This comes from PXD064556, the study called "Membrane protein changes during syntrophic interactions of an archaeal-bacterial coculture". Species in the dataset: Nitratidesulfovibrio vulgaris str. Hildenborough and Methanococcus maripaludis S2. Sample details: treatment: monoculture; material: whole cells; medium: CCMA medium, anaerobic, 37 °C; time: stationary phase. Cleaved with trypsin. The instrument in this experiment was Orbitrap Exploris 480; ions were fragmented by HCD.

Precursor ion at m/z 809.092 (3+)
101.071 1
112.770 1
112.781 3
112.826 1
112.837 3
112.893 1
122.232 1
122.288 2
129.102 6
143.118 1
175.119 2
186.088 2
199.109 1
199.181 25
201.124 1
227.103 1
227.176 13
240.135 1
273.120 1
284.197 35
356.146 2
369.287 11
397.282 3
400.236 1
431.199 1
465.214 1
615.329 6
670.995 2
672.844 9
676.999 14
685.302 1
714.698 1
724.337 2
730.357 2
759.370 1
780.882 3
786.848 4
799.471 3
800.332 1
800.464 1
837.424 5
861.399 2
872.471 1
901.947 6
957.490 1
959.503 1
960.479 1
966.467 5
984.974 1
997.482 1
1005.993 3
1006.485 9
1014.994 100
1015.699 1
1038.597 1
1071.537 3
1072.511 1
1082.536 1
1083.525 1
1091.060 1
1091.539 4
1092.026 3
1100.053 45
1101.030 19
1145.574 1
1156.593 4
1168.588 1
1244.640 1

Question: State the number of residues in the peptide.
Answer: The peptide has 21 residues.

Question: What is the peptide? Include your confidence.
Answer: IIGLPEELTDDRIVHSYGQNR
Reliability: near certain
Also possible: none

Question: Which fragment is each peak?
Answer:
immonium Q 101.071
y1 175.119
internal GQ 186.088
internal PE-28 199.109
a2 199.181
internal PE 227.103
b2 227.176
b3 284.197
internal PEE 356.146
a4 369.287
b4 397.282
y7^2 431.199
y10^2 615.329
y11^2 672.844
internal PEELTD 685.302
y18^3 714.698
y6 724.337
y12^2 730.357
y13^2 780.882
y14^2 837.424
y7 861.399
y15^2 901.947
y16^2 966.467
y17-18^2 1005.993
y17-17^2 1006.485
y17^2 1014.994
y18^2 1071.537
y19-17^2 1091.539
y19^2 1100.053
y20^2 1156.593